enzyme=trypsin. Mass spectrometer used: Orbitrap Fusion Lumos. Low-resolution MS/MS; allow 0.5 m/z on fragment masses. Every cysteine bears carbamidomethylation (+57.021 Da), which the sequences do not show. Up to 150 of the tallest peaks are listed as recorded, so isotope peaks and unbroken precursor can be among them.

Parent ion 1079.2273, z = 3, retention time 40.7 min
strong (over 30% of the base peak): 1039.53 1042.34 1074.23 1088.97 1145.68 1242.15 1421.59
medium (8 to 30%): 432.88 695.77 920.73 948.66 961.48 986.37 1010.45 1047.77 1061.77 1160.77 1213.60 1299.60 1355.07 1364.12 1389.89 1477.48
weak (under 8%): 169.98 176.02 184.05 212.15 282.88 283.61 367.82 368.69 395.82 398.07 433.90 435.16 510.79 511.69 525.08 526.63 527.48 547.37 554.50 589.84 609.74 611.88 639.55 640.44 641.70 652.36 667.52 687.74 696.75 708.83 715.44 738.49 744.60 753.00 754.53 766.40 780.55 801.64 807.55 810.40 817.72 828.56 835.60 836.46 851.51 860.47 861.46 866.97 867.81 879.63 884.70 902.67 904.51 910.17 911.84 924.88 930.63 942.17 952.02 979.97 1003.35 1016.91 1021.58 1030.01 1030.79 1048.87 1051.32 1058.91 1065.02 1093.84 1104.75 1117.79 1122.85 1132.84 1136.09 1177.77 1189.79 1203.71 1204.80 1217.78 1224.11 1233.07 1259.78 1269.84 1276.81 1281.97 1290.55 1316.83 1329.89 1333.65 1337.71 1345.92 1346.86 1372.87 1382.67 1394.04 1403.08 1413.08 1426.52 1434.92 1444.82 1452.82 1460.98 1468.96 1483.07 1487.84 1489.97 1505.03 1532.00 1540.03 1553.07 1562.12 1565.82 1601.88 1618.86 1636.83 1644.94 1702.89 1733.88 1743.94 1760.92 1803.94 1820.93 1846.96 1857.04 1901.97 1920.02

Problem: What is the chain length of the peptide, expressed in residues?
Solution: A total of 29 residues.

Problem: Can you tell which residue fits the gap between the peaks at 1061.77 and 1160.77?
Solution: The match is valine (V): gap 99.00, residue mass 99.07.

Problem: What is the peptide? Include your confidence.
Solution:
1. LPALDEDGHLVGVVTTNDIVEFVVRDQER [0.99]

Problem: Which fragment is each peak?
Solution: y8^2 525.08, b6 639.55, b6+i 640.44, y11^2 695.77, b7 754.53, y7-NH3 884.70, a9 920.73, b9-H2O 930.63, b9 948.66, y17^2 1010.45, b10 1061.77, b11 1160.77, y21^2 1213.60, y22^2 1242.15, y10-NH3 1259.78, y10 1276.81, y23^2 1299.60, b13 1316.83, y24-H2O^2 1355.07, y24^2 1364.12, y11-NH3 1372.87, y11 1389.89, b26^2 1403.08, y25^2 1421.59, y12-NH3 1487.84, y12 1505.03, y28^2 1562.12, y13-NH3 1601.88, b18 1846.96

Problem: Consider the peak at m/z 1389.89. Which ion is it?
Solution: The peak at m/z 1389.89 comes from y11, that is, the last 11 residues (IVEFVVRDQER), charge 1+.

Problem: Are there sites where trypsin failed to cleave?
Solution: Cleavage was missed after R25, for a total of 1.

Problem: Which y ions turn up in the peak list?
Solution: y8, y10, y11, y12, y17, y21, y22, y23, y24, y25 and y28.

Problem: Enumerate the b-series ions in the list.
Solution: b6, b7, b9, b10, b11, b13, b18 and b26.